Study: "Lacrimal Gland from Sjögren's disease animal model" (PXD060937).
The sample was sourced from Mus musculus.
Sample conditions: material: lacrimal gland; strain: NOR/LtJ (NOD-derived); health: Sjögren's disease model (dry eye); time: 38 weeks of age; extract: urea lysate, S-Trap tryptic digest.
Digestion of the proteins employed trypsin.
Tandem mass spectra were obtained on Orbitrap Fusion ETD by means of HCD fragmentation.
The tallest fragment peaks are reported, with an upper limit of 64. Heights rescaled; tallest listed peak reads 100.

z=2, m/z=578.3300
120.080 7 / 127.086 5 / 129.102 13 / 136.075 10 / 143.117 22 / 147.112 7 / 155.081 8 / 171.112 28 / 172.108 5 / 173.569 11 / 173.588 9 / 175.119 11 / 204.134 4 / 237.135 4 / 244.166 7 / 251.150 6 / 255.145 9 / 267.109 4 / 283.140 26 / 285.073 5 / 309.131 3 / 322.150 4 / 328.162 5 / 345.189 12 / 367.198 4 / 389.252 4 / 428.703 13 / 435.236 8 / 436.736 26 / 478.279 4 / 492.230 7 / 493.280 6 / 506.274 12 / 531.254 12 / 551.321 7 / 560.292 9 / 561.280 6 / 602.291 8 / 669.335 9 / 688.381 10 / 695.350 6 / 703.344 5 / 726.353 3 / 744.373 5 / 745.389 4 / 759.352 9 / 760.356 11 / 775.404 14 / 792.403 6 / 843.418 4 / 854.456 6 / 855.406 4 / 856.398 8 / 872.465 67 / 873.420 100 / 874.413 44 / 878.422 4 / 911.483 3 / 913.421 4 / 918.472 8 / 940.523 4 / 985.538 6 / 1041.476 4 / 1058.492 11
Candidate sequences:
#1 AVIPSHLAYGK - 99%
Mods: none
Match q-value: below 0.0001
From protein: Peptidyl-prolyl cis-trans isomerase FKBP11 (Fkbp11, Q9D1M7)
Position in protein: 111-121
Observed mass: 1154.645 Da
Order taken from the database: A1-V2, L7-A8
Assigned peaks: y1-H2O+ = 129.102; Imm-Y = 136.075; a2+ = 143.117; y1+ = 147.112; b2+ = 171.112; y2+ = 204.134; internal PSH = 322.150; y3+ = 367.198; internal IPSH = 435.236; y8++ = 436.736; y9++ = 493.280; internal PSHLA = 506.274; y5+ = 551.321; internal PSHLAY = 669.335; y6+ = 688.381; y7+ = 775.404; y8-H2O+ = 854.456; y8+ = 872.465; y9+ = 985.538